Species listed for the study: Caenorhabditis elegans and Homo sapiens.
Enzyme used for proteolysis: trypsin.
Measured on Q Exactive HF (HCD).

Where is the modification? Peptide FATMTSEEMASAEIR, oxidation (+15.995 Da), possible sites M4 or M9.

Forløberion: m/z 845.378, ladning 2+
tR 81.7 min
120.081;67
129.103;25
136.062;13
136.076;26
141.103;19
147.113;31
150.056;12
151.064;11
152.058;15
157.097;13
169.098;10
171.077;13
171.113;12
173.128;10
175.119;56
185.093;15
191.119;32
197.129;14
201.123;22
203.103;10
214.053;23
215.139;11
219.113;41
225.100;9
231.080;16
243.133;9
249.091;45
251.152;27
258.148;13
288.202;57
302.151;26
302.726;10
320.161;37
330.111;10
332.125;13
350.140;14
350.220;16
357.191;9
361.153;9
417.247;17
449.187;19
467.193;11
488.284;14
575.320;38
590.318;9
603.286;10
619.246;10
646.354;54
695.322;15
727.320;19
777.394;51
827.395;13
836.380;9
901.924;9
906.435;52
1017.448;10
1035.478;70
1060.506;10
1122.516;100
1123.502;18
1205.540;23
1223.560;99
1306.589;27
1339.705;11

M4, not M9, is consistent with y9 at 1035.478, y10 at 1122.516 and y11 at 1223.560. site: M4 | peptide: FATM[Oxidation]TSEEMASAEIR.

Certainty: secure, 99%
Peaks accounted for:
  175.119 y1 +R
  288.202 y2 +I
  417.247 y3 +E
  488.284 y4 +A
  575.320 y5 +S
  646.354 y6 +A
  777.394 y7 +M
  906.435 y8 +E
  1035.478 y9 +E
  1122.516 y10 +S
  1223.560 y11 +T
  219.113 b2 +FA
  320.161 b3 +T
  467.193 b4 +M[Oxidation]
  1205.540 y11-H2O
  603.286 y11-H2O++
  1306.589 y12-CH4SO
  727.320 y13-H2O++
  302.151 b3-H2O
  449.187 b4-H2O
  191.119 a2
  836.380 prec-H2O++
  215.139 int. EI-CO
  231.080 int. TM[Oxidation]-H2O
  243.133 int. EI
  249.091 int. TM[Oxidation]
  350.140 int. TM[Oxidation]T
  361.153 int. MASA
  120.081 imm. F